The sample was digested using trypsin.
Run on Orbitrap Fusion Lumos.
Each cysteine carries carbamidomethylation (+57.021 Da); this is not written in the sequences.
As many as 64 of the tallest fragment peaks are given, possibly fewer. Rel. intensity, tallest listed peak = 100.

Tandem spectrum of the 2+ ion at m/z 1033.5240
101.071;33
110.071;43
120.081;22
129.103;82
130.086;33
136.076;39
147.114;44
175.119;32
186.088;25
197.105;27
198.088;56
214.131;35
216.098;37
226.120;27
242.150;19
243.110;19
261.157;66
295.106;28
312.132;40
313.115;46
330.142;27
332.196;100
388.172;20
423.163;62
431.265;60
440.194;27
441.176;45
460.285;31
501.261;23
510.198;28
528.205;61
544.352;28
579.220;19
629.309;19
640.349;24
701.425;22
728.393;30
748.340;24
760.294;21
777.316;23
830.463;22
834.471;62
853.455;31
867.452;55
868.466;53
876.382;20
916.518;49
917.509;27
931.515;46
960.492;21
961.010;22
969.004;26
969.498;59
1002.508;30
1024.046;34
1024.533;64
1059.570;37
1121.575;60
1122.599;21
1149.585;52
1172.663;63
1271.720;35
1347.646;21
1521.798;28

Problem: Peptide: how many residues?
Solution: Residue count: 19.

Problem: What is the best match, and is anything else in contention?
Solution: QGGSQSSYVLQTEELVVNK
P(correct): 0.99

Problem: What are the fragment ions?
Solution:
m/z 101.071: a(1)
m/z 129.103: y(1)-H2O
m/z 130.086: y(1)-NH3
m/z 136.076: Y immonium
m/z 147.114: y(1)
m/z 186.088: b(2)
m/z 243.110: b(3)
m/z 261.157: y(2)
m/z 312.132: b(4)-H2O
m/z 313.115: b(4)-NH3
m/z 330.142: b(4)
m/z 440.194: b(5)-H2O
m/z 441.176: b(5)-NH3
m/z 528.205: b(6)-NH3
m/z 701.425: y(6)
m/z 777.316: b(8)-H2O
m/z 830.463: y(7)
m/z 876.382: b(9)-H2O
m/z 931.515: y(8)
m/z 960.492: y(18)-H2O(2+)
m/z 969.498: y(18)(2+)
m/z 1024.533: parent-H2O(2+)
m/z 1059.570: y(9)
m/z 1172.663: y(10)
m/z 1271.720: y(11)